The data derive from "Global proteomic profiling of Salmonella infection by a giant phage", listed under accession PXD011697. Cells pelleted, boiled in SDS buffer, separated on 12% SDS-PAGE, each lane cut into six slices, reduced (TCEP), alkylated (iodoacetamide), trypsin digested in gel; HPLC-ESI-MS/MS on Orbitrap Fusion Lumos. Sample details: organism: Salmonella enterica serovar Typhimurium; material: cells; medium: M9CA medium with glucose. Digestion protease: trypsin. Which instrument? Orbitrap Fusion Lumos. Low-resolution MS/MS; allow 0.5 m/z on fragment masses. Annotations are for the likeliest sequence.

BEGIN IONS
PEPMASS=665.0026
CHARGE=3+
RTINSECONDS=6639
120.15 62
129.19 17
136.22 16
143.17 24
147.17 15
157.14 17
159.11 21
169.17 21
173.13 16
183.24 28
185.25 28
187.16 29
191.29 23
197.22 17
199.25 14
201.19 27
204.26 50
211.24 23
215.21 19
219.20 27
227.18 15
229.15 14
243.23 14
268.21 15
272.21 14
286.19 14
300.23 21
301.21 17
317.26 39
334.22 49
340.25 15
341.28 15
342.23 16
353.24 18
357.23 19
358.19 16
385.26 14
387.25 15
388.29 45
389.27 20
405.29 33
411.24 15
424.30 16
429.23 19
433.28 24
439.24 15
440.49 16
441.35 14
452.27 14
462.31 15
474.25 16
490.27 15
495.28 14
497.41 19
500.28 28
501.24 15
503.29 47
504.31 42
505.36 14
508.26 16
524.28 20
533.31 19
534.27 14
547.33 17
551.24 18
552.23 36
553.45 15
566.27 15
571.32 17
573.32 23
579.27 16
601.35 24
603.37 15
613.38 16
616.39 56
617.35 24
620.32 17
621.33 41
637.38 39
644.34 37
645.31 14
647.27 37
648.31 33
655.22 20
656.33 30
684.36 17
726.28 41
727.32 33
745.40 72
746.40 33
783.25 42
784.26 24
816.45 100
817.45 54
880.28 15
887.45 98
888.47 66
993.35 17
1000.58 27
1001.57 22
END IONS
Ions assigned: {"147.17": "y1 +K", "204.26": "y2 +G", "317.26": "y3 +L", "388.29": "y4 +A", "503.29": "y5 +D", "616.39": "y6 +L", "745.40": "y7 +E", "816.45": "y8 +A", "887.45": "y9 +A", "1000.58": "y10 +L", "219.20": "b2 +FA", "334.22": "b3 +D", "433.28": "b4 +V", "655.22": "b6 +AC[Trioxidation]", "726.28": "b7 +A", "783.25": "b8 +G", "880.28": "b9 +P", "993.35": "b10 +L", "497.41": "b10++", "187.16": "y2-NH3", "300.23": "y3-NH3", "120.15": "F immonium", "617.35": "y6 M+1", "746.40": "y7 M+1", "784.26": "b8 M+1", "817.45": "y8 M+1", "888.47": "y9 M+1", "1001.57": "y10 M+1"}
Leading candidate: FADVAC[Trioxidation]AGPLLAAELDALGK [strong]
Formula: C87H141N21O30S | Precursor error: -0.7 ppm | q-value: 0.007 | Observed mass: 1991.986 Da